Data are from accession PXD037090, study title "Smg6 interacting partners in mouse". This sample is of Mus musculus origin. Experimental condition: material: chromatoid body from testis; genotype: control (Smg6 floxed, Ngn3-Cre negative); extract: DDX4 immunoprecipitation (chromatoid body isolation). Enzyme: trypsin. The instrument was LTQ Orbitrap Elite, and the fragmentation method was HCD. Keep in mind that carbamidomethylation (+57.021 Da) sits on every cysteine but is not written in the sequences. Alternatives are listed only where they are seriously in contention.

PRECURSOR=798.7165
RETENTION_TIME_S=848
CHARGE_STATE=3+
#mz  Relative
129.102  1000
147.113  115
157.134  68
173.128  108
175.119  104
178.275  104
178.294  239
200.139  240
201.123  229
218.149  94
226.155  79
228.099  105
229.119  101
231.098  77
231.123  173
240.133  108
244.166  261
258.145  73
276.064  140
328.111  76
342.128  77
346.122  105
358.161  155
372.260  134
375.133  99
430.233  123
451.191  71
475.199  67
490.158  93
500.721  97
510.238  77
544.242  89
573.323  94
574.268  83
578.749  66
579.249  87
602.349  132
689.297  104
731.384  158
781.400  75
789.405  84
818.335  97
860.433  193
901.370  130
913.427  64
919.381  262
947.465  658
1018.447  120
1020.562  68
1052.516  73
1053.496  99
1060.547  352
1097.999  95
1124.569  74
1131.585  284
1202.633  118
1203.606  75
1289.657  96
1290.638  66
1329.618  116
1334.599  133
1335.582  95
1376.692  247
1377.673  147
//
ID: AKCDVDETVSSAALSEETEKPK - almost certain, 99%
Explained intensity: 71% | Bond coverage: 18 of 21 | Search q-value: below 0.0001 | Neutral mass: 2393.128 Da | Order not shown by the fragments: A1-K2, C3-D4, T18-E19
Fragment assignments:
129.10	y1-H2O
147.11	y1
173.13	int(TV-CO)
200.14	b2
201.12	int(TV)
226.16	y2-H2O
231.10	int(ET)
240.13	int(EK-H2O)
244.17	y2
258.15	int(EK)
276.06	int(CD)
328.11	int(DET-H2O)
346.12	int(DET)
372.26	y3
375.13	int(CDV)
451.19	b8-H2O++
475.20	b4
490.16	int(CDVD)
500.72	b9-H2O++
544.24	b10-H2O++
574.27	b5
602.35	y5
689.30	b6
731.38	y6
818.34	b7
860.43	y7
901.37	b8-H2O
919.38	b8
947.47	y8
1018.45	b9
1060.55	y9
1098.00	y20++
1131.59	y10
1202.63	y11
1289.66	y12
1334.60	b13
1376.69	y13